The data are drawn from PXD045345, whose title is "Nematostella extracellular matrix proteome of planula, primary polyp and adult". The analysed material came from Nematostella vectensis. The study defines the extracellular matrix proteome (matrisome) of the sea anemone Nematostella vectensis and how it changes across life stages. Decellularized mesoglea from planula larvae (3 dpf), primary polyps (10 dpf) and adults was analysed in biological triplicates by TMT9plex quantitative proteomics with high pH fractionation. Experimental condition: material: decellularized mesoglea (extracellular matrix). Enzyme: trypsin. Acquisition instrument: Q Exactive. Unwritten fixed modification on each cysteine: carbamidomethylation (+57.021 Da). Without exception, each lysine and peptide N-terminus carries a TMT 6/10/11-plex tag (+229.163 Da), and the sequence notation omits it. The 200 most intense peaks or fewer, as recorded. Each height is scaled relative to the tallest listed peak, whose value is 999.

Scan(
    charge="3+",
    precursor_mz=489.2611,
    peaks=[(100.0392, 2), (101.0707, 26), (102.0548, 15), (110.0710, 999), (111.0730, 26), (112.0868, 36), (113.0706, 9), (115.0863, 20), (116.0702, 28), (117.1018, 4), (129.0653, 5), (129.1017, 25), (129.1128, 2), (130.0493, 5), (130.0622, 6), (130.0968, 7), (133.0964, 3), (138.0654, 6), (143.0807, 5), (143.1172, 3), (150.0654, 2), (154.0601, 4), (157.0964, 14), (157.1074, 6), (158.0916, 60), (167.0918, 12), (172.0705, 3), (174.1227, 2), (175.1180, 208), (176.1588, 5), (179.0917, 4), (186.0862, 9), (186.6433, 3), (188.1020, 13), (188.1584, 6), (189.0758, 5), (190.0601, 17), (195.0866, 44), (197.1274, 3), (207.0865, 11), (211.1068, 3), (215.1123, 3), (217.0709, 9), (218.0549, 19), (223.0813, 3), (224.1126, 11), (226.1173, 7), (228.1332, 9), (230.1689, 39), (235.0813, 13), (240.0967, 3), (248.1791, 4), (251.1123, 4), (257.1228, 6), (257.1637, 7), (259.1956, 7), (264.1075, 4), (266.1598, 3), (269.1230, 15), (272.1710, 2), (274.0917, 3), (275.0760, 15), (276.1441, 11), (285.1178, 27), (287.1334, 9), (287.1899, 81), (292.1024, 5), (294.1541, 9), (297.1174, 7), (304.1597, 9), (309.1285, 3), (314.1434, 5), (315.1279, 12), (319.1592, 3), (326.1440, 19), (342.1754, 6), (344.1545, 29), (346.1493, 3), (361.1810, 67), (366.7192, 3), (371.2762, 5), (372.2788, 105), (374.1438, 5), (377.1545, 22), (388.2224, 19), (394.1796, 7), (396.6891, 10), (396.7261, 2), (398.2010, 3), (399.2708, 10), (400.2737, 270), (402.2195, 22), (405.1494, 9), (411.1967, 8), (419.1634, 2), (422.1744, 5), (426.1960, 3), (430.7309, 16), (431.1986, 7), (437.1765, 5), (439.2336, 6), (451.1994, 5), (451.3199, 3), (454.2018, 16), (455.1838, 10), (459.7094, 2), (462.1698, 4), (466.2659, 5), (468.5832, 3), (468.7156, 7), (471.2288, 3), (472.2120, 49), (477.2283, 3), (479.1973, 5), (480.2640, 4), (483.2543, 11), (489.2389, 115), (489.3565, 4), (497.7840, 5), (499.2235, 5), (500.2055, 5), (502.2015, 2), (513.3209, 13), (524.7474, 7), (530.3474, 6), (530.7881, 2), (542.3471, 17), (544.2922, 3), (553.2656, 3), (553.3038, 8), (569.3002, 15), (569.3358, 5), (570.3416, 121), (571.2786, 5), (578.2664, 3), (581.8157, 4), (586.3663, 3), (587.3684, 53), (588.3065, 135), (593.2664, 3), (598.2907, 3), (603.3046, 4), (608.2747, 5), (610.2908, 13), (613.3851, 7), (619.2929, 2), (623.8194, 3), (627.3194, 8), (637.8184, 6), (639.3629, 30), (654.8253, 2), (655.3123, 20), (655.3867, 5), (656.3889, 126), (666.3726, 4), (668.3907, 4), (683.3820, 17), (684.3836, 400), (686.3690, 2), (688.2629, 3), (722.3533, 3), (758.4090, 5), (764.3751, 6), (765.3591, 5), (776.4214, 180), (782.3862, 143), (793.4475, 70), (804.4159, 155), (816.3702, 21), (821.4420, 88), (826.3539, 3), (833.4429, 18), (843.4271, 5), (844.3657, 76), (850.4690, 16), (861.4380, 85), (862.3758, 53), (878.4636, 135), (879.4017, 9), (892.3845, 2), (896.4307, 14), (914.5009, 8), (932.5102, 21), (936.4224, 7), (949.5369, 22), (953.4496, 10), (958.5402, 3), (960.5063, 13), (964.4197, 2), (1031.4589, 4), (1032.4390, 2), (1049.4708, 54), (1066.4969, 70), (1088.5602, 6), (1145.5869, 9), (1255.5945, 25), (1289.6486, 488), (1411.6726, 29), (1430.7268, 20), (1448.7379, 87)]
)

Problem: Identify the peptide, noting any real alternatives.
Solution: GLP(+15.99)GNHGVQGER
Estimated probability: 0.90

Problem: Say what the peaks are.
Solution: 101.0707 = immonium Q, 102.0548 = immonium E, 110.0710 = immonium H, 111.0730 = immonium H isotope, 112.0868 = immonium R-NH3, 129.1017 = internal-GV-CO, 129.1128 = immonium R, 157.0964 = internal-GV, 157.1074 = y1-H2O+, 158.0916 = y1-NH3+, 167.0918 = internal-HG-CO, 172.0705 = internal-GN, 175.1180 = y1+, 186.0862 = internal-QG, 195.0866 = internal-HG, 228.1332 = internal-VQ, 230.1689 = whole tag, 259.1956 = a1+, 285.1178 = internal-P(+15.99)GN, 287.1334 = y2-NH3+, 287.1899 = b1+, 294.1541 = internal-HGV, 297.1174 = internal-QGE-H2O, 304.1597 = y2+, 309.1285 = internal-GNH, 315.1279 = internal-QGE, 342.1754 = internal-GVQG, 344.1545 = y3-NH3+, 361.1810 = y3+, 372.2788 = a2+, 398.2010 = internal-LP(+15.99)GN, 400.2737 = b2+, 402.2195 = b6-H2O++, 422.1744 = internal-P(+15.99)GNH, 430.7309 = b7-H2O++, 468.7156 = y9-NH3++, 471.2288 = y4-H2O+, 472.2120 = y4-NH3+, 477.2283 = y9++, 479.1973 = internal-P(+15.99)GNHG, 480.2640 = b8-H2O++, 483.2543 = precursor-H2O+++, 513.3209 = b3+, 524.7474 = y10-H2O++, 542.3471 = a4+, 544.2922 = b9-H2O++, 553.3038 = b9++, 570.3416 = b4+, 571.2786 = y5-NH3+, 578.2664 = internal-P(+15.99)GNHGV, 588.3065 = y5+, 627.3194 = y6-H2O+, 637.8184 = b11-NH3++, 656.3889 = a5+, 666.3726 = b5-H2O+, 684.3836 = b5+, 764.3751 = y7-H2O+, 765.3591 = y7-NH3+, 782.3862 = y7+, 793.4475 = a6+, 804.4159 = b6-NH3+, 821.4420 = b6+, 850.4690 = a7+, 861.4380 = b7-NH3+, 878.4636 = b7+, 879.4017 = y8-NH3+, 896.4307 = y8+, 936.4224 = y9-NH3+, 953.4496 = y9+, 960.5063 = b8-NH3+, 1049.4708 = y10-NH3+, 1066.4969 = y10+, 1088.5602 = b9-NH3+, 1145.5869 = b10-NH3+

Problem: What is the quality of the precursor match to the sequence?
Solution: The theoretical m/z is 489.2618, which gives an error of -1.5 ppm.